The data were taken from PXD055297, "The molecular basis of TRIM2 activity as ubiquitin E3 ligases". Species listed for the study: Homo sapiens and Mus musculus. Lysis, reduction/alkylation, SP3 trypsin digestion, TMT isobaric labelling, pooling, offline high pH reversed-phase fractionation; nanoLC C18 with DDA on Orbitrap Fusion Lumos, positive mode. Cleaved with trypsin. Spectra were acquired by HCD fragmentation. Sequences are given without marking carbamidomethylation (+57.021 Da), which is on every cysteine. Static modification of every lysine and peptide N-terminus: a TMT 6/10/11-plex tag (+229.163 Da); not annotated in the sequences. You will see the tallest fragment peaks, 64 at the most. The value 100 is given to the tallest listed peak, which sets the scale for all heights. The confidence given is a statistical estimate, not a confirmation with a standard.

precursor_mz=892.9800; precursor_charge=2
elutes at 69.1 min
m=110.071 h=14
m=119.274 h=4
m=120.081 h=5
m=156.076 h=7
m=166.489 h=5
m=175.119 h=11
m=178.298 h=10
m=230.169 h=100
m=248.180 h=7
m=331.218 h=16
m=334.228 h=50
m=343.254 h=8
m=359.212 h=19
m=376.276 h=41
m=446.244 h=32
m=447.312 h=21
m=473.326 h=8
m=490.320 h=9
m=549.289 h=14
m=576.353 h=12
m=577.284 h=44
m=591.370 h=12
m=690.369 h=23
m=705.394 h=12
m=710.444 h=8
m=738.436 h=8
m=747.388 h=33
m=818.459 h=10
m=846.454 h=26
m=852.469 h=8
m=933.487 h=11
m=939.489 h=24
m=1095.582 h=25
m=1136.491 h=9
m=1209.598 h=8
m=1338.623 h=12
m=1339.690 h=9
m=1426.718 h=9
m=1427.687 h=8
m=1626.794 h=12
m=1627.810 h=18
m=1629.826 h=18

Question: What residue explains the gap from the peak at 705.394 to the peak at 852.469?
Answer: A gap of 147.075 fits phenylalanine (F), residue mass 147.068.

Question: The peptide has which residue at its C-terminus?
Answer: K = lysine.

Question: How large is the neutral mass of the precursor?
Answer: 1783.945 Da, from (m/z − 1.00728) × 2.

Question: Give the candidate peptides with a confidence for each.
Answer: ESMIGVSFEEAK (confidence 99%)

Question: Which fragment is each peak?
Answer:
376.276 y1
447.312 y2
576.353 y3
705.394 y4
852.469 y5
939.489 y6
1095.582 y8
1339.690 y10
359.212 b1
446.244 b2
577.284 b3
690.369 b4
747.388 b5
846.454 b6
933.487 b7
1209.598 b9
1338.623 b10
331.218 a1
549.289 a3
818.459 a6
120.081 Imm-F
230.169 tag ion

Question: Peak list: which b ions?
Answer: b1, b2, b3, b4, b5, b6, b7, b9 and b10.

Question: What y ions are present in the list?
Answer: y1, y2, y3, y4, y5, y6, y8 and y10.

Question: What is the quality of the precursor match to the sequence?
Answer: theoretical_mz=892.9789; error=+1.3 ppm.

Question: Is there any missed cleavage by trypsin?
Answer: Missed sites: 0.